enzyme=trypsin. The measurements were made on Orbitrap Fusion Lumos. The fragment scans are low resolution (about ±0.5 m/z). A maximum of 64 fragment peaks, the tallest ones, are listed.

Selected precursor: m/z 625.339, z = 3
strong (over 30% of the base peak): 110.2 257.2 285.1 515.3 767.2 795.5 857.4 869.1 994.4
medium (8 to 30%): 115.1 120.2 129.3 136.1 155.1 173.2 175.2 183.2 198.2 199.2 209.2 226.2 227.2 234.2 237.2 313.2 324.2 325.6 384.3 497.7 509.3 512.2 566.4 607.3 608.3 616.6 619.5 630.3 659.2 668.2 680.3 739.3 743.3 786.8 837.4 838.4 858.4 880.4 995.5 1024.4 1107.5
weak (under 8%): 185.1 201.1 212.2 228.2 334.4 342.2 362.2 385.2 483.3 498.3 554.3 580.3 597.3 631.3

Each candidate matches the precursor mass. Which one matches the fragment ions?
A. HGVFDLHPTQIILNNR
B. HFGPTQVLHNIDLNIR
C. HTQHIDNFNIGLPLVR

B fits best. The b and y ion matches total 4 for A, 22 for B and 10 for C.

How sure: 99%
Ion assignments:
110.2,H immonium
175.2,y1
285.1,b2
342.2,b3
384.3,b7²⁺
497.7,y8²⁺
509.3,b9²⁺
515.3,y4
554.3,y9²⁺
566.4,b10²⁺
619.5,prec-H2O³⁺
630.3,y5
631.3,y5 iso1
668.2,b6
680.3,b12²⁺
739.3,a7
743.3,y6
767.2,y13²⁺ or b7
795.5,y14²⁺
857.4,y7
858.4,y7 iso1
869.1,y15²⁺
880.4,b8
994.4,y8
995.5,y8 iso1
1107.5,y9